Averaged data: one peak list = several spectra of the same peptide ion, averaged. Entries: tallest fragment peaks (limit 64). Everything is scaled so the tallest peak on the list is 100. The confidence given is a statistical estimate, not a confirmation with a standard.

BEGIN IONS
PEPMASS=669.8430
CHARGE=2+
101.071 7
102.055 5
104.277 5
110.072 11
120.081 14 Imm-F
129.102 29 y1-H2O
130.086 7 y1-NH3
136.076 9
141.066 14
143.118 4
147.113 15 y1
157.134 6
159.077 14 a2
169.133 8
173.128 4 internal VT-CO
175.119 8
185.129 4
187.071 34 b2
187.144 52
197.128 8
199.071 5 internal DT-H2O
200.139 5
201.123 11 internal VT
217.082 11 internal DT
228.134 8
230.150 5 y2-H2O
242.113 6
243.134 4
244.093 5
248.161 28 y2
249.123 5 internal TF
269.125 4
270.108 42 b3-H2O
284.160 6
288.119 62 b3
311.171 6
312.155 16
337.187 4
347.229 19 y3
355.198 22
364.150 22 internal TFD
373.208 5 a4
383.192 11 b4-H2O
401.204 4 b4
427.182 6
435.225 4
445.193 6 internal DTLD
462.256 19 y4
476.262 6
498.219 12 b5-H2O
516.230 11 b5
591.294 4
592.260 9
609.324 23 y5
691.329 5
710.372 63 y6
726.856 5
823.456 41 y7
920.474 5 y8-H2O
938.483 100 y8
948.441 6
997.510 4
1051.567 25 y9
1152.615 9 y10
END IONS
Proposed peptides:
1) ADTLDITFDVTK (confident, 99%)
PTMs: none; Formula: C59H95N13O22; Monoisotopic mass: 1337.6715 Da; Taxon: Escherichia coli; Residues the ladder does not order: A1-D2

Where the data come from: The sample was sourced from Escherichia coli. The spectra were recorded with HCD fragmentation.